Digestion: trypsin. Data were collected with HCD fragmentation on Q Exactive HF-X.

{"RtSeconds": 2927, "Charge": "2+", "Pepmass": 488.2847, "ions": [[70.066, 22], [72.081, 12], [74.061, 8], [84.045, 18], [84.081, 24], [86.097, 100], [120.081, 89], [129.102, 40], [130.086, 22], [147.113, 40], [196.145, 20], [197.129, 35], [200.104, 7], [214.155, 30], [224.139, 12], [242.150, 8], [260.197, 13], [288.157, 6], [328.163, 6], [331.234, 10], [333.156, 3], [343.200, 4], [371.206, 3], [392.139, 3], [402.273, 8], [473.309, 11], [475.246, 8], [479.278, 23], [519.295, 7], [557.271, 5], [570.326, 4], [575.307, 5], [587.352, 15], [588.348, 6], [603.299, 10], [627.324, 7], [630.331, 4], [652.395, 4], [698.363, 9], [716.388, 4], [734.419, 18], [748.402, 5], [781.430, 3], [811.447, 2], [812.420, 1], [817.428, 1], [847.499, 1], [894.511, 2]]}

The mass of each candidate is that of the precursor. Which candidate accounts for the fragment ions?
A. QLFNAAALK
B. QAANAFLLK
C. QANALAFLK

Candidate A. Count the b and y ions that match: 9 for A, 5 for B and 4 for C.

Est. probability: 99%
Annotation: {"84.045": "Q-NH3 immonium", "84.081": "K-NH3 immonium", "86.097": "L/I immonium", "120.081": "F immonium", "129.102": "y1-H2O", "130.086": "y1-NH3", "147.113": "y1", "214.155": "a2", "224.139": "b2-H2O", "242.150": "b2", "260.197": "y2", "328.163": "NAAA internal", "331.234": "y3", "333.156": "FNA internal", "371.206": "b3-H2O", "402.273": "y4", "473.309": "y5", "479.278": "parent-H2O++", "557.271": "b5-NH3", "570.326": "y6-NH3", "587.352": "y6", "627.324": "b6-H2O", "698.363": "b7-H2O", "734.419": "y7", "811.447": "b8-H2O", "847.499": "y8"}